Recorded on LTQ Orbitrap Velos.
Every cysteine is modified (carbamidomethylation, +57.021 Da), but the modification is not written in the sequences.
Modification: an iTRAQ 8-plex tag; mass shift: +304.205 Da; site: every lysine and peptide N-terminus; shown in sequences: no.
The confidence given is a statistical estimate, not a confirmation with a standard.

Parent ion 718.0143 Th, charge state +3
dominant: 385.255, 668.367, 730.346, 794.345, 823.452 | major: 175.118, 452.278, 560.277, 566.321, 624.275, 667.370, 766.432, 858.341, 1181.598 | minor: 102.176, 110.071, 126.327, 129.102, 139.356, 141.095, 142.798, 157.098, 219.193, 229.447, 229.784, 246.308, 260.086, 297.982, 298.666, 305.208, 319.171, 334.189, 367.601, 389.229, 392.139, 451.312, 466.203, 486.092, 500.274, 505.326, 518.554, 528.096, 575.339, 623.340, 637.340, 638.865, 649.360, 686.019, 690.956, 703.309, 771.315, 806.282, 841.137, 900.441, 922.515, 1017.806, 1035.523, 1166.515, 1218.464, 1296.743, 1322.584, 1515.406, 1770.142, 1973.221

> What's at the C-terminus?
That is arginine (R).

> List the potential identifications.
1. FNTVGVSDGISM(+15.99)GTSGM(+15.99)R (0.99)

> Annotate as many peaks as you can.
823.452 b5 | 794.345 y8-CH4SO | 667.370 b3 | 566.321 b2 | 858.341 y8 | 624.275 y6 | 766.432 b4 | 560.277 y6-CH4SO | 175.118 y1 | 1181.598 b9 | 452.278 b1 | 260.086 int(SDG) | 1166.515 y12-CH4SO | 922.515 b6 | 649.360 b3-H2O | 771.315 y7 | 305.208 intact tag | 1322.584 y14-CH4SO | 466.203 y4

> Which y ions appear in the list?
y1, y4, y6, y7 and y8.

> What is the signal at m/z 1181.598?
At m/z 1181.598: b9, corresponding to the first 9 residues (FNTVGVSDG), charge 1+.

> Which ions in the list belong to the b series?
b1, b2, b3, b4, b5, b6 and b9.